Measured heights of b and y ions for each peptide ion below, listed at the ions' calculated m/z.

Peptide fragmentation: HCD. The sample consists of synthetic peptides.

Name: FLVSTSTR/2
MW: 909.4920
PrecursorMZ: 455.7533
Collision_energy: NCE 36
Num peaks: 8
175.119 19 y_1
261.160 30 b_2
276.167 1 y_2
363.199 5 y_3
464.246 13 y_4
551.278 71 y_5
650.347 100 y_6
763.431 11 y_7

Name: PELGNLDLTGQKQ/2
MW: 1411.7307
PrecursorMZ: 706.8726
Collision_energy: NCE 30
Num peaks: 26
147.076 26 y_1
227.103 100 b_2
275.171 26 y_2
340.187 29 b_3
397.208 9 b_4
403.230 3 y_3
460.251 15 y_4
511.251 9 b_5
561.299 18 y_5
593.825 3 y_11 2+
624.335 12 b_6
633.838 4 b_12 2+
658.346 2 y_12 2+
674.383 18 y_6
739.362 20 b_7
789.410 21 y_7
852.446 9 b_8
902.494 12 y_8
953.494 7 b_9
1010.515 3 b_10
1016.537 9 y_9
1073.559 34 y_10
1138.574 12 b_11
1186.643 45 y_11
1266.669 4 b_12
1315.685 12 y_12

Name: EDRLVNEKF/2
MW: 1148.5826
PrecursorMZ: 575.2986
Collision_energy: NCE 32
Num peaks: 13
166.086 9 y_1
294.181 20 y_2
401.178 9 b_3
423.224 3 y_3
453.264 4 y_7 2+
492.759 6 b_8 2+
510.777 4 y_8 2+
514.262 9 b_4
537.267 6 y_4
613.330 30 b_5
727.373 47 b_6
856.416 100 b_7
984.511 10 b_8

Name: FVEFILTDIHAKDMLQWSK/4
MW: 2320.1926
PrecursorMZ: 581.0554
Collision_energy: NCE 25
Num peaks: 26
247.144 31 b_2
376.187 10 b_3
415.213 3 y_10 3+
452.908 8 y_11 3+
523.255 4 b_4
524.933 5 y_13 3+
548.283 5 y_4
553.787 4 y_9 2+
562.628 25 y_14 3+
600.322 13 y_15 3+
622.316 9 y_10 2+
636.339 5 b_5
643.843 4 b_11 2+
649.345 16 y_16 3+
661.367 4 y_5
678.858 9 y_11 2+
692.359 17 y_17 3+
725.382 11 y_18 3+
725.703 5 b_18 3+
736.372 20 y_12 2+
786.896 95 y_13 2+
792.407 4 y_6
843.438 100 y_14 2+
899.980 44 y_15 2+
907.434 3 y_7
973.514 6 y_16 2+

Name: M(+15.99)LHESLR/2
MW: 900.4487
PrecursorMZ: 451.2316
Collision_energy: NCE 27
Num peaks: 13
175.119 19 y_1
261.127 8 b_2
288.203 4 y_2
321.172 100 y_5 2+
375.235 18 y_3
377.714 9 y_6 2+
398.186 11 b_3
504.278 49 y_4
527.228 3 b_4
614.260 3 b_5
641.337 80 y_5
727.344 4 b_6
754.421 9 y_6

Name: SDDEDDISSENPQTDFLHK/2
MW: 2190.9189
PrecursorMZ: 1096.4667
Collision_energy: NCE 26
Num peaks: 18
284.172 18 y_2
544.324 18 y_4
562.163 5 b_5
659.351 9 y_5
677.190 41 b_6
760.399 14 y_6
790.274 32 b_7
815.889 5 y_14 2+
877.306 14 b_8
937.924 14 y_16 2+
985.510 95 y_8
995.437 18 y_17 2+
1099.553 45 y_9
1207.423 9 b_11
1228.596 18 y_10
1315.628 32 y_11
1402.660 100 y_12
1515.744 14 y_13

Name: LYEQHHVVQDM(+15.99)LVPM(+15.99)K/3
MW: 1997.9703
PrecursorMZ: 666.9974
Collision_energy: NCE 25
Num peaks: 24
277.155 22 b_2
391.201 100 y_3
454.225 22 b_7 2+
490.269 11 y_4
497.241 6 y_8 2+
503.759 28 b_8 2+
567.788 22 b_9 2+
603.353 6 y_5
625.302 22 b_10 2+
698.819 33 b_11 2+
733.368 11 y_12 2+
750.389 6 y_6
755.361 39 b_12 2+
797.397 6 y_13 2+
804.896 44 b_13 2+
808.374 11 b_6
853.422 11 b_14 2+
861.919 44 y_14 2+
865.416 11 y_7
907.442 11 b_7
943.450 17 y_15 2+
993.474 11 y_8
1006.510 11 b_8
1092.543 6 y_9

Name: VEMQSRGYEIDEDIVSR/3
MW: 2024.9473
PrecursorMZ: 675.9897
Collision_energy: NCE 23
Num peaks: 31
175.119 2 y_1
229.118 41 b_2
262.151 6 y_2
360.159 3 b_3
361.219 12 y_3
417.204 4 y_7 2+
473.746 7 y_8 2+
474.303 8 y_4
476.221 5 b_8 2+
488.217 2 b_4
540.743 24 b_9 2+
589.330 14 y_5
597.285 10 b_10 2+
654.798 12 b_11 2+
718.373 14 y_6
719.319 4 b_12 2+
726.360 3 y_12 2+
731.350 2 b_6
769.876 14 y_13 2+
776.833 10 b_13 2+
788.372 2 b_7
833.400 39 y_7
833.905 26 y_14 2+
882.909 2 b_15 2+
899.425 100 y_15 2+
946.484 13 y_8
951.435 5 b_8
963.947 23 y_16 2+
1075.527 5 y_9
1080.478 19 b_9
1193.562 4 b_10